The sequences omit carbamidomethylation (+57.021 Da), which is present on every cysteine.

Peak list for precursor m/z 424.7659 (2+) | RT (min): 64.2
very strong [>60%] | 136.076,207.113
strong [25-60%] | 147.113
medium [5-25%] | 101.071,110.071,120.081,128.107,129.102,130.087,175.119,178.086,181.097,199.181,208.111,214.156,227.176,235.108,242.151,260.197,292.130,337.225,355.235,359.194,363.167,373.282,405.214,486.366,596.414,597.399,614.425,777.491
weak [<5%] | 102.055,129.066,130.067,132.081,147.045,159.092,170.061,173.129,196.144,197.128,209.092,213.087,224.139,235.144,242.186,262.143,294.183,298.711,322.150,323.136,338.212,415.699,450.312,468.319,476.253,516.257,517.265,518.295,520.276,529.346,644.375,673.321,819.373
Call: AYQILIK
Est. probability: 0.99
PTMs: none
Elemental formula: C41H69N9O10
Precursor error: +0.6 ppm
Bond coverage: 6 of 6
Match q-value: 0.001
Source protein: Choline/carnitine acyltransferase domain-containing protein (A0A8R2ASD8)
Neutral mass: 847.517 Da
Residues the ladder does not order: none
Labelled peaks: 101.071 [imm(Q)], 129.102 [y1-H2O], 130.087 [y1-NH3], 136.076 [imm(Y)], 147.113 [y1], 199.181 [internal IL-CO], 207.113 [a2], 214.156 [internal QI-CO], 227.176 [internal IL], 235.108 [b2], 242.151 [internal QI], 242.186 [y2-H2O], 260.197 [y2], 292.130 [internal YQ], 355.235 [internal QIL], 363.167 [b3], 373.282 [y3], 405.214 [internal YQI], 468.319 [internal QILI], 476.253 [b4], 486.366 [y4], 518.295 [internal YQIL], 597.399 [y5-NH3], 614.425 [y5], 777.491 [y6]

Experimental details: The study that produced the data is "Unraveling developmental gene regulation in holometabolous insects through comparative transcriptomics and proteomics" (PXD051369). Taxon: Bombyx mori. The sample: material: whole animal; time: pupa, day 3 post-pupation; stage: pupa. For digestion, trypsin was used. Run on Orbitrap Exploris 480, fragmented with HCD.